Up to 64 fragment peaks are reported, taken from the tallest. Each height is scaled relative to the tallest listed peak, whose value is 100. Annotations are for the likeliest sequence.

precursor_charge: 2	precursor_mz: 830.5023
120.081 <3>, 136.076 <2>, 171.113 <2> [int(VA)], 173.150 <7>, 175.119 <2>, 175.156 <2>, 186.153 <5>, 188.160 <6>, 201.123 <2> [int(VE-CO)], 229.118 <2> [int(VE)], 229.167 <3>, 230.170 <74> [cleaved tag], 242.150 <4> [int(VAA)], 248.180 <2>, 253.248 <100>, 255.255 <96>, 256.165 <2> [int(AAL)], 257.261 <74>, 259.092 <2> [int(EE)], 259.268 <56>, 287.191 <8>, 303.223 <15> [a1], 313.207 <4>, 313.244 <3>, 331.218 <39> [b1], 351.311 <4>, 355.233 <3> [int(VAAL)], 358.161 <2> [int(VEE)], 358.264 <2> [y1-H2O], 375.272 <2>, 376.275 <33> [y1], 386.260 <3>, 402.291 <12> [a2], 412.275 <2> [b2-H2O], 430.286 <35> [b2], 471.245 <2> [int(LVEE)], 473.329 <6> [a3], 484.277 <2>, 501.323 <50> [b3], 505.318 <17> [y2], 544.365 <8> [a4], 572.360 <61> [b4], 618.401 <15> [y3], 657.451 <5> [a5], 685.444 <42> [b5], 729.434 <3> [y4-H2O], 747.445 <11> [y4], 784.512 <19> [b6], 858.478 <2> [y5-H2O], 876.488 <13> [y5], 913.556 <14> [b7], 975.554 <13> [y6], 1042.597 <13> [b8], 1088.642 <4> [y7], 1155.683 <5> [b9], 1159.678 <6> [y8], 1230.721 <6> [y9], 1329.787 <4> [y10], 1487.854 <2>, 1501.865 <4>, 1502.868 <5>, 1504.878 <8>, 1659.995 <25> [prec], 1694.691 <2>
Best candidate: [TMT6plex]-TVAALVEELEK[TMT6plex] (confidence 0.99)
Mods: a TMT 6/10/11-plex tag on the N-terminus and a TMT 6/10/11-plex tag on K11 | Elemental formula: C69[13C]8H132N14[15N]2O23 | Theoretical neutral mass: 1658.9860 Da | Error: +2.4 ppm

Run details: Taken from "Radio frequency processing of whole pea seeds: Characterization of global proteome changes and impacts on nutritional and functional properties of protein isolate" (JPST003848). The material is from Lathyrus oleraceus subsp. oleraceus. Recorded for this sample: material: seed protein isolate. The protease here was trypsin. Spectra from Q Exactive.